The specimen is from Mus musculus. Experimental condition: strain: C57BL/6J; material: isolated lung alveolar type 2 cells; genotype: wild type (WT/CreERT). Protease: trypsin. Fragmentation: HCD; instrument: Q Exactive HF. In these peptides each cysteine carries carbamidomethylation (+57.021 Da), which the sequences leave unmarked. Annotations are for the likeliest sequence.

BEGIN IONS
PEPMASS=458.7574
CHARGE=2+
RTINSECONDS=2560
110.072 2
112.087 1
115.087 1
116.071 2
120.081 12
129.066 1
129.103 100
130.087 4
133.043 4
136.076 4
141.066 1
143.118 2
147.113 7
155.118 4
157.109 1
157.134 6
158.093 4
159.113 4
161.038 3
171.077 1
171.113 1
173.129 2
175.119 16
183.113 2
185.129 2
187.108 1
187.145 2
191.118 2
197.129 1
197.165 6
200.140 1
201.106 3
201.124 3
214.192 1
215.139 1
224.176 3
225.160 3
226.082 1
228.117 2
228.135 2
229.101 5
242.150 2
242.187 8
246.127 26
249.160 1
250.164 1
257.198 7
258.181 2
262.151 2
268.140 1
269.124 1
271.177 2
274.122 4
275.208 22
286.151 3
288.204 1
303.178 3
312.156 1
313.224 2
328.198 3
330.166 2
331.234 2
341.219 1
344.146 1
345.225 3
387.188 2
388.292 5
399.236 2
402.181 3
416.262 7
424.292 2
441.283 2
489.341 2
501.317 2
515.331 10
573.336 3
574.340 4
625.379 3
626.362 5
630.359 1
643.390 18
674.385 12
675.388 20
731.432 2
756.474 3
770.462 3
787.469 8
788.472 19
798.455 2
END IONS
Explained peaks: 175.119 (y(1) +R); 303.178 (y(2) +Q); 416.262 (y(3) +L); 515.331 (y(4) +V); 643.390 (y(5) +Q); 756.474 (y(6) +L); 274.122 (b(2) +CL); 402.181 (b(3) +Q); 157.109 (y(1)-H2O); 158.093 (y(1)-NH3); 286.151 (y(2)-NH3); 399.236 (y(3)-NH3); 626.362 (y(5)-NH3); 133.043 (a(1)); 246.127 (a(2)); 341.219 (int. LQV); 112.087 (imm(R-NH3))
Potential peptides:
1. CLQVLQR: 0.99
Mods: only the fixed ones
Precursor error: +4.6 ppm
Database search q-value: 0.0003
Taxon: Mus musculus
Neutral mass: 915.500 Da
Residues whose order the peaks leave open: none